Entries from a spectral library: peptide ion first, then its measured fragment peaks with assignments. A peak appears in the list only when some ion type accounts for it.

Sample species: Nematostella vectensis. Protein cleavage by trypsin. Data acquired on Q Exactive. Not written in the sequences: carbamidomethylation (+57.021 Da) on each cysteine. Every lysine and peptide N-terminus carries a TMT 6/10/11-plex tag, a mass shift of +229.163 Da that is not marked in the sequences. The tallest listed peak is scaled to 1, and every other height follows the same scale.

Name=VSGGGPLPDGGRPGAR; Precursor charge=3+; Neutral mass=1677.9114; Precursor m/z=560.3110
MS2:
112.087 : 0.08 = immonium R-NH3
158.092 : 0.04 = y1-NH3
175.119 : 0.26 = y1
200.618 : 0.03 = y4 2+
230.170 : 0.46 = cleaved tag
271.150 : 0.04 = GGR internal
301.243 : 0.08 = a1
329.238 : 0.10 = b1
383.202 : 0.04 = y4-NH3
400.229 : 0.22 = y4
416.270 : 0.04 = b2
530.312 : 0.05 = b4
587.334 : 0.64 = b5
653.346 : 0.10 = y7-NH3
670.373 : 1.00 = y7
684.386 : 0.07 = b6
768.372 : 0.07 = y8-NH3
769.474 : 0.11 = a7
797.469 : 0.11 = b7
864.441 : 0.03 = y9-H2O
865.425 : 0.27 = y9-NH3
882.451 : 0.17 = y9
1009.549 : 0.11 = b9
1263.653 : 0.04 = y14
1350.684 : 0.16 = y15
ID confidence: 99%